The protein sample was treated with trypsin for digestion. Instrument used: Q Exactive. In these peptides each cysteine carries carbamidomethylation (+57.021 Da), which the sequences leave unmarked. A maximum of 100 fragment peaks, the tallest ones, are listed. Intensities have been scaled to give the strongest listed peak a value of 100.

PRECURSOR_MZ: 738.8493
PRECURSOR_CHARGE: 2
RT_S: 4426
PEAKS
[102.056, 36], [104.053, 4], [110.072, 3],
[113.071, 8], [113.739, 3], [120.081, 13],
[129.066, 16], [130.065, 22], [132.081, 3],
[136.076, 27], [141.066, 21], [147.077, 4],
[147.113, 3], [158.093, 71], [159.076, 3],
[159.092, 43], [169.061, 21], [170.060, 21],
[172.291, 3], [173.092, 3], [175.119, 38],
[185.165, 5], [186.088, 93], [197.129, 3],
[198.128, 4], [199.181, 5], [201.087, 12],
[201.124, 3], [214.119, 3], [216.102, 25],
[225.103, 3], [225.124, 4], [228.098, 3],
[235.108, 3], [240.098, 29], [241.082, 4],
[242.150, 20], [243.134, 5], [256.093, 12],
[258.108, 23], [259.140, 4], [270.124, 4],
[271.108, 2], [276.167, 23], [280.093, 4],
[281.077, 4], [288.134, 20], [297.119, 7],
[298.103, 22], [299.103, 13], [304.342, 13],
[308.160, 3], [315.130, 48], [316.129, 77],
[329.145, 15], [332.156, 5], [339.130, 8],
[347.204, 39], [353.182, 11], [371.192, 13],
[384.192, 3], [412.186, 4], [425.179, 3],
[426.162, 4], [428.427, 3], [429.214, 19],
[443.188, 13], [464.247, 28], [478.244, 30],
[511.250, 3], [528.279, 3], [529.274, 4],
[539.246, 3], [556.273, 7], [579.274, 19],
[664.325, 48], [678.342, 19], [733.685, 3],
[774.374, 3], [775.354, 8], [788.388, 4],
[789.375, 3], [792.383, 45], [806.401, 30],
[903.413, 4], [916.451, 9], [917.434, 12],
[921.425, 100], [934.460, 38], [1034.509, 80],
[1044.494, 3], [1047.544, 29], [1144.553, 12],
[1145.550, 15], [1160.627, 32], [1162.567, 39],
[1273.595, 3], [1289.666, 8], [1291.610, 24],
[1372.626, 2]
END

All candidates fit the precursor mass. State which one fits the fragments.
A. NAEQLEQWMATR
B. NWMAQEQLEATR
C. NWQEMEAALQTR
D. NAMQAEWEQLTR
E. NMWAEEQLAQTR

A
For the b and y ions, the match counts are 14 for A, 3 for B, 2 for C, 4 for D and 2 for E.

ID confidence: 99%
Annotation: y7+ = 921.43, b2+ = 186.09, y8+ = 1034.51, a2+ = 158.09, b3+ = 315.13, y5+ = 664.33, y6+ = 792.38, imm. W = 159.09, y3+ = 347.20, y9+ = 1162.57, y1+ = 175.12, imm. E = 102.06, y4+ = 478.24, internal EQ-H2O = 240.10, y10+ = 1291.61, y2+ = 276.17, internal EQ = 258.11, b3-NH3+ = 298.10, b2-NH3+ = 169.06, internal QL = 242.15, internal AEQ = 329.15, y9-NH3+ = 1145.55, b4+ = 443.19, internal EQL = 371.19, y9-H2O+ = 1144.55, internal AE = 201.09, internal EQL-H2O = 353.18, y6-NH3+ = 775.35, b5+ = 556.27, b3-H2O+ = 297.12, internal LE = 243.13, y7-H2O+ = 903.41, internal LE-H2O = 225.12, imm. M = 104.05, b4-NH3+ = 426.16, y2-NH3+ = 259.14, y10-H2O+ = 1273.60, b4-H2O+ = 425.18, internal AT = 173.09, b5-NH3+ = 539.25, y6-H2O+ = 774.37, a5+ = 528.28
Apparently also in the isolation window: WELLQQVDTSTR, 2+, precursor 738.38. Ions: b2+ = 316.13, b3+ = 429.21, y4+ = 464.25, y5+ = 579.27, y6+ = 678.34, y7+ = 806.40, y8+ = 934.46, y9+ = 1047.54, y10+ = 1160.63, y11+ = 1289.67